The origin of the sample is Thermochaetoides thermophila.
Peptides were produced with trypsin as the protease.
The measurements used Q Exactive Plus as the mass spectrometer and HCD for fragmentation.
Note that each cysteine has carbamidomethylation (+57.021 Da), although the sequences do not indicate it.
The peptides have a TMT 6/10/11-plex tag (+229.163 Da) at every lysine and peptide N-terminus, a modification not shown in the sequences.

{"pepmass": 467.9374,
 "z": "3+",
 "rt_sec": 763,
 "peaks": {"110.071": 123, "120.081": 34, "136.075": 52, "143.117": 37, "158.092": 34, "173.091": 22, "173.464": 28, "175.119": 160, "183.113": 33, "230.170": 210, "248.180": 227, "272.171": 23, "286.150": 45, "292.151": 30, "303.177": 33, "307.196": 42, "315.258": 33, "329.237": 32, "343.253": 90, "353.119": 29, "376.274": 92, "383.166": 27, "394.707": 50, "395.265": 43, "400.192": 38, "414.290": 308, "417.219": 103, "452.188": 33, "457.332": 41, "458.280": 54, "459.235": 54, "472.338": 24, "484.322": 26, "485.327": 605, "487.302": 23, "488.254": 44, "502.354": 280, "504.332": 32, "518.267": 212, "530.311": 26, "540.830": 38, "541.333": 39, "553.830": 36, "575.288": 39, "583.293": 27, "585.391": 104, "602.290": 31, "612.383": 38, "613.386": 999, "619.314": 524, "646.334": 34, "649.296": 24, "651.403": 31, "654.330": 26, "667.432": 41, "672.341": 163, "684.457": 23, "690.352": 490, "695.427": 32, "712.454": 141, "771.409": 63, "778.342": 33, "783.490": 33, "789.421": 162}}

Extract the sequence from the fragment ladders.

Precursor neutral mass is 1400.790 Da (m/z 467.9374, charge state 3+).

From the C-terminus, the y series, with water plus one proton (19.018) as its origin:
y1 175.119: +156.101 = R
y2 303.177: +128.058 = Q
y3 417.219: +114.042 = N
y4 518.267: +101.048 = T
y5 619.314: +101.047 = T
y6 690.352: +71.038 = A
y7 789.421: +99.069 = V
Subtract the last y ion from the whole peptide (MH+): 612.38 = a stretch that the mass alone does not identify

b series (read from the N-terminus; start 1.007, a proton):
b1 343.253: +342.246 = L/I with the terminal +229.16
b2 414.290: +71.037 = A
b3 485.327: +71.037 = A
b4 613.386: +128.059 = Q
b5 712.454: +99.068 = V
b6 783.490: +71.036 = A

The match is LAAQVATTNQR (calculated mass 1400.794 Da). The steps do not tell L from I, so the letters chosen there are not shown by the ladders.

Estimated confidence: very high, 99%
Labelled peaks:
mz,ion
158.092,y1-NH3+
173.091,int(AT)
175.119,y1+
230.170,tag ion
286.150,y2-NH3+
303.177,y2+
315.258,a1+
343.253,b1+
400.192,y3-NH3+
414.290,b2+
417.219,y3+
457.332,a3+
485.327,b3+
518.267,y4+
585.391,a4+
602.290,y5-NH3+
613.386,b4+
619.314,y5+
672.341,y6-H2O+
684.457,a5+
690.352,y6+
695.427,b5-NH3+
712.454,b5+
771.409,y7-H2O+
783.490,b6+
789.421,y7+